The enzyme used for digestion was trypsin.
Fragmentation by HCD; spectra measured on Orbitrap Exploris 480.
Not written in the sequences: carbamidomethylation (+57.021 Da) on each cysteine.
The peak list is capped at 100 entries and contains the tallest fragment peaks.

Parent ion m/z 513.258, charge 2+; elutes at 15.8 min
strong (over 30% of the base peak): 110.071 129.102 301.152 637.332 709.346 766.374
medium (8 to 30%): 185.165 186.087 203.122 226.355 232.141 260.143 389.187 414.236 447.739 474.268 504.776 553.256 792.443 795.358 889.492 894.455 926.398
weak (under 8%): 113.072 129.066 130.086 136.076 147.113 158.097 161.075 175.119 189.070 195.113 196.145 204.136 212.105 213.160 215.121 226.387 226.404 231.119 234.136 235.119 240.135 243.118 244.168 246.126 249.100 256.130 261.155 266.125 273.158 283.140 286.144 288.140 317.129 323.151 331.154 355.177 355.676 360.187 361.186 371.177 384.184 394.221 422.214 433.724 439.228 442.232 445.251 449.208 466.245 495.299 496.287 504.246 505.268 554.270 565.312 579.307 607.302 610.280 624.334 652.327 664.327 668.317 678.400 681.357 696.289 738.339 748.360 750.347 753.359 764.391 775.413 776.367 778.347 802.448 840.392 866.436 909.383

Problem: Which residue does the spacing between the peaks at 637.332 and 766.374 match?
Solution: Taking the difference yields 129.042, in agreement with glutamate (E), residue mass 129.043.

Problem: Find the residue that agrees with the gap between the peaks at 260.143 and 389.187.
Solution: That is a gap of 129.044, so it matches glutamate (E) (residue mass 129.043).

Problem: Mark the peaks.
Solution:
mz,ion
175.119,y1 +R
232.141,y2 +G
361.186,y3 +E
474.268,y4 +L
637.332,y5 +Y
766.374,y6 +E
447.739,y7++ +K
260.143,b2 +MK
389.187,b3 +E
748.360,y6-H2O
439.228,y7-NH3++
243.118,b2-NH3
371.177,b3-H2O
776.367,b6-H2O
136.076,Y immonium

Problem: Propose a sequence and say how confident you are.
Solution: MKEYLEGR
Confidence: 99%

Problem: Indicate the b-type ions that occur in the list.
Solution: b2 and b3.

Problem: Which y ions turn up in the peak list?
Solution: y1, y2, y3, y4, y5, y6 and y7.

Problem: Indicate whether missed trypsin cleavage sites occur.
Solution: 1 skipped, after K2.

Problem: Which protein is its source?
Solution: SLIT-ROBO Rho GTPase-activating protein 2 (SRGAP2, O75044), residues 454 to 461.